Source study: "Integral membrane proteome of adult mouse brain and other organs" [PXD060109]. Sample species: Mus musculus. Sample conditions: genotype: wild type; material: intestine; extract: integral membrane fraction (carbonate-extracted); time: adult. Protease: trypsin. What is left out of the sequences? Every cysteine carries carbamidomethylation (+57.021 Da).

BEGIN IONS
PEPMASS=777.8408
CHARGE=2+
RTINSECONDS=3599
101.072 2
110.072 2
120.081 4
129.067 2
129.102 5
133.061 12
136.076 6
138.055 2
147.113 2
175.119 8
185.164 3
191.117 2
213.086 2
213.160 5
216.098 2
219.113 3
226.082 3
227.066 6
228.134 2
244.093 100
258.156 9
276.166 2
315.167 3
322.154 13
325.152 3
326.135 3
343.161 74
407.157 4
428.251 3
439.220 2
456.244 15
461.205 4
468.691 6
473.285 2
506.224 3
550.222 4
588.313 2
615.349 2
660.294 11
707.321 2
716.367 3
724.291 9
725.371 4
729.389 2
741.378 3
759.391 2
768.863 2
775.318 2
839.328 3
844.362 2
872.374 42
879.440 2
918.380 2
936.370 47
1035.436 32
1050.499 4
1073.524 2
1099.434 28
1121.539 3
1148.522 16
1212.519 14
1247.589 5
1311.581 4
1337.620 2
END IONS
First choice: DQVIYPDSAEDM(+15.99)R
Assignment confidence: 99%
Molecular formula: C64H99N17O26S | Explained intensity: 85% | Protein: ATP-binding cassette sub-family D member 1 (Abcd1, P48410) | Protein positions: 555-567
Matched peaks:
244.093,b(2)
343.161,b(3)
936.370,y(8)
872.374,y(8)-CH4SO
1035.436,y(9)-CH4SO
1099.434,y(9)
1148.522,y(10)-CH4SO
456.244,b(4)
1212.519,y(10)
322.154,y(2)
660.294,y(6)-CH4SO
724.291,y(6)
258.156,y(2)-CH4SO
175.119,y(1)
227.066,b(2)-NH3
468.691,y(8)++
136.076,imm. Y
213.160,internal VI
1247.589,y(11)-CH4SO
550.222,y(9)++
1311.581,y(11)
428.251,a(4)
716.367,b(6)
325.152,b(3)-H2O
226.082,b(2)-H2O
315.167,a(3)
326.135,b(3)-NH3
185.164,internal VI-CO
213.086,internal PD
439.220,b(4)-NH3
216.098,a(2)
228.134,internal QV
101.072,imm. Q
775.318,y(7)-CH4SO
Likely also present: FASEANGYQDNIAR, charge 2, m/z 778.36; its peaks: b(2) 219.113, y(4) 473.285, b(5) 506.224, y(5) 588.313, y(9) 1050.499, y(10) 1121.539